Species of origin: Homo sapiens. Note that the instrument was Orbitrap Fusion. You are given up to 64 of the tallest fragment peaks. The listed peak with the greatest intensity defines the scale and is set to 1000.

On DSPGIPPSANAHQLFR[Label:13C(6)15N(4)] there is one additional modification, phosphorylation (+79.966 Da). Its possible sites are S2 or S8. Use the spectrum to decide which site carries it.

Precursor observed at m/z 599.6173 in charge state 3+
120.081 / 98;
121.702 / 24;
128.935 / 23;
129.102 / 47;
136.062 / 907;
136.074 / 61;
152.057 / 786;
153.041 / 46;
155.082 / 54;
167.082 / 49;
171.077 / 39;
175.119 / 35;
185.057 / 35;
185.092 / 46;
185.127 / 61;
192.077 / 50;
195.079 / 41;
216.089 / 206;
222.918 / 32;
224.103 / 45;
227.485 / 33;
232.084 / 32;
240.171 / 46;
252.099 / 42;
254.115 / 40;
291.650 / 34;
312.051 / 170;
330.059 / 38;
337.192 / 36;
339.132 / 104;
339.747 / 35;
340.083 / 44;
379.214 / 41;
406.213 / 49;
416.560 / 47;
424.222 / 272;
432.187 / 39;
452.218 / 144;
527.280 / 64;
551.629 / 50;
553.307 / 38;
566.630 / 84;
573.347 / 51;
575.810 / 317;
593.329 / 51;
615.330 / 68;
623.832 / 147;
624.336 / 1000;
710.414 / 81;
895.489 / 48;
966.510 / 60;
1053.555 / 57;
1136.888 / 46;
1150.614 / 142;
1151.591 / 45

The site is S2, and the peptide is written DS[Phospho]PGIPPSANAHQLFR[Label:13C(6)15N(4)]. Fits S2, not S8: y10²⁺ at 575.810, y11²⁺ at 624.336 and y10 at 1150.614.

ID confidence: very strong
Matched peaks: imm F 120.08, b2-H3PO4 185.06, y1 185.13, b4-H3PO4 339.13, internal HQL 379.21, b5-H3PO4 452.22, y9²⁺ 527.28, y4 573.35, y10²⁺ 575.81, y11-H2O²⁺ 615.33, y11²⁺ 624.34, y5 710.41, y7 895.49, y8 966.51, y9 1053.56, y10 1150.61